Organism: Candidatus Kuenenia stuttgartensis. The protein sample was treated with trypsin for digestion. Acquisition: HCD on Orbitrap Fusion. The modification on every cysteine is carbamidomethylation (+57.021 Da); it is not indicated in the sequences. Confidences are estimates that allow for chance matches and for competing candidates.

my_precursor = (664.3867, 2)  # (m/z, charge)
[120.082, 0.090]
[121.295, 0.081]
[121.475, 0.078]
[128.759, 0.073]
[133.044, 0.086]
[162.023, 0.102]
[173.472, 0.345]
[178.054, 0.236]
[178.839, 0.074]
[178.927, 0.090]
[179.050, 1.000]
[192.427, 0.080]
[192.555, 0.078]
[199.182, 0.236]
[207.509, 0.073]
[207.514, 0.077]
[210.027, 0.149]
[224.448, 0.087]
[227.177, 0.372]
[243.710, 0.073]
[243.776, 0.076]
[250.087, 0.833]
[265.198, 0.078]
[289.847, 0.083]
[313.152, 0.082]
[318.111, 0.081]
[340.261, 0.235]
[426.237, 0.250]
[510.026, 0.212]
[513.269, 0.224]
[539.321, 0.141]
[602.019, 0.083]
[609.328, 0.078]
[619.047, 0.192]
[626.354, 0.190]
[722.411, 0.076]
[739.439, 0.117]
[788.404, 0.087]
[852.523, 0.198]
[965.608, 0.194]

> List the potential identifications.
  ILLISPTNLIAC: 99%

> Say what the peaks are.
C(cam) immonium = 133.044, y1 = 179.050, a2 = 199.182, b2 = 227.177, y2 = 250.087, internal-PTN = 313.152, b3 = 340.261, internal-PTNL = 426.237, internal-PTNLI = 539.321, y7 = 788.404, b8 = 852.523, b9 = 965.608

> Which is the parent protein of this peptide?
DNA recombination protein RmuC (KsCSTR_32960, Q1Q4J9, Kuenenia stuttgartiensis), residues 423 to 434.